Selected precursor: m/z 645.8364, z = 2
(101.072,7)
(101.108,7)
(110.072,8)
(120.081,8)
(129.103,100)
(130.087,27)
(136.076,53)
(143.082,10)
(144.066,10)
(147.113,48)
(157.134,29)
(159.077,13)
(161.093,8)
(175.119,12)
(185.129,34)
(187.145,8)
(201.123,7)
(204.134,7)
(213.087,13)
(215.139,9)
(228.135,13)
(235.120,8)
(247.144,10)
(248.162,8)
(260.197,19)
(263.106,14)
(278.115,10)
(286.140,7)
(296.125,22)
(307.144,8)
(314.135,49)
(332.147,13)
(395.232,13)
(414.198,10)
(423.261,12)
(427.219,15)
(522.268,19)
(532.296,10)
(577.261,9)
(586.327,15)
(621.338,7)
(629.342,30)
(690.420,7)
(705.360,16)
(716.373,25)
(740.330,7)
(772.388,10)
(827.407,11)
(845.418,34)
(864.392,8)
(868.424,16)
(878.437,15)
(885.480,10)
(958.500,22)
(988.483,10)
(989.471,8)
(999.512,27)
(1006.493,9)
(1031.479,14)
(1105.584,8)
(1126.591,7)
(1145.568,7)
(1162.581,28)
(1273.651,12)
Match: KYNLE(+57.02)YYLK (strong)
Mods: carbamidomethylation on E5 | Theoretical neutral mass: 1289.6656 Da | Precursor error: -5.7 ppm | Cleavages seen: 8 of 8 | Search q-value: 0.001 | Protein: Pyruvate carboxylase (SMACR_05967, A0A8S8ZUM7) | Position in protein: 689-697 | Order not fixed by the main ion series: none
Peak labels: y1-H2O 129.103, immonium Y 136.076, y1 147.113, y8 1162.581, y1-NH3 130.087, y7 999.512, y2 260.197, b6 868.424, b5 705.360, y4 586.327, b7 1031.479, y3 423.261, internal NLE(+57.02) 414.198, y6 885.480, y5 772.388, internal YNLE(+57.02) 577.261, y8-NH3 1145.568, a1 101.108

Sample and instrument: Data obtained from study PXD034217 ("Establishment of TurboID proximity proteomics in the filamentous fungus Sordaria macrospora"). The biological material was derived from Sordaria macrospora. The sample: material: mycelium; medium: Sordaria Westergaard's medium with 50 nM biotin and 40 mg/L arginine; time: 4 days growth; treatment: biotin boost 10 µM, 30 min; extract: biotin affinity purification (Strep-Tactin). Proteins were digested with trypsin. The measurements were made on Q Exactive HF. Fragments with a clear isotope pattern were recalculated as singly charged ions.